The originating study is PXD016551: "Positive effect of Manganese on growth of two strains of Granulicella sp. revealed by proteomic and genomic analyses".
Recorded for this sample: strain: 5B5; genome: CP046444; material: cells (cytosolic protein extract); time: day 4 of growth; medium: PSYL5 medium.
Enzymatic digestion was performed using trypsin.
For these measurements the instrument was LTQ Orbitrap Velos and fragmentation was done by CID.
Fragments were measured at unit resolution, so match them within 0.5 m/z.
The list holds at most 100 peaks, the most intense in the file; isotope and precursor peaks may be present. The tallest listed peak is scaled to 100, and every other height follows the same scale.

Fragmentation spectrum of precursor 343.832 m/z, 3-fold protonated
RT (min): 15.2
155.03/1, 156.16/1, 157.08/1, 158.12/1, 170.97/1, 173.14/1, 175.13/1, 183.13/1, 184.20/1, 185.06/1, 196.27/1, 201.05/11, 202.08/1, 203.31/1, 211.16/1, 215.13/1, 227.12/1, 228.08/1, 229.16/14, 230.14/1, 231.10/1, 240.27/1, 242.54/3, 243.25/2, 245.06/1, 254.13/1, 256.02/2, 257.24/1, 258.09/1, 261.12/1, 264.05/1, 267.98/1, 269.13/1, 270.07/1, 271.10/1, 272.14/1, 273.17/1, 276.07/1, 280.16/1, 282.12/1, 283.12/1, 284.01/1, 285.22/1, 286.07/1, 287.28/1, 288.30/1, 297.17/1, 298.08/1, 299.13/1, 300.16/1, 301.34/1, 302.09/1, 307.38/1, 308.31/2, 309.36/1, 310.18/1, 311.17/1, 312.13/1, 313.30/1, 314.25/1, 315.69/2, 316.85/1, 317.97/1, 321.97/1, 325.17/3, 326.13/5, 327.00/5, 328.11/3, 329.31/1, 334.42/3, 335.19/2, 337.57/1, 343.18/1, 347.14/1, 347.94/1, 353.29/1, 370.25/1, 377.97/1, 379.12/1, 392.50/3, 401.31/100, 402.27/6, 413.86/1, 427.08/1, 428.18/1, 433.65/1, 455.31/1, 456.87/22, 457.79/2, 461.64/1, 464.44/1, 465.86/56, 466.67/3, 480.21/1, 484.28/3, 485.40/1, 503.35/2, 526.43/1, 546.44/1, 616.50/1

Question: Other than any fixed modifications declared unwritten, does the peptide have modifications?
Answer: The answer is no.

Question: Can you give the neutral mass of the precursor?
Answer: A neutral mass of 1028.474 Da follows from (m/z − 1.00728) × 3.

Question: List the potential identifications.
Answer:
1. VEDAMHATR | 99%

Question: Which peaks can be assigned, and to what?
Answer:
* 484.28 = y4
* 242.54 = y4++
* 308.31 = y5++ +M
* 401.31 = y7++ +DA
* 465.86 = y8++ +E
* 229.16 = b2 +VE
* 456.87 = y8-H2O++
* 326.13 = b3-H2O
* 201.05 = a2
* 485.40 = y4 M+1

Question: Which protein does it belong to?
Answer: Chaperonin GroEL (groEL, A0A7W8E5M3, Granulicella aggregans), residues 405 to 413; the same sequence is also encoded elsewhere (other genes: 1).

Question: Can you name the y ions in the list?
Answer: y4, y5, y7 and y8.

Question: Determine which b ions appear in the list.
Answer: b2.

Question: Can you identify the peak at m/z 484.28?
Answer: The peak at m/z 484.28 comes from y4, that is, the last 4 residues (HATR), charge 1+.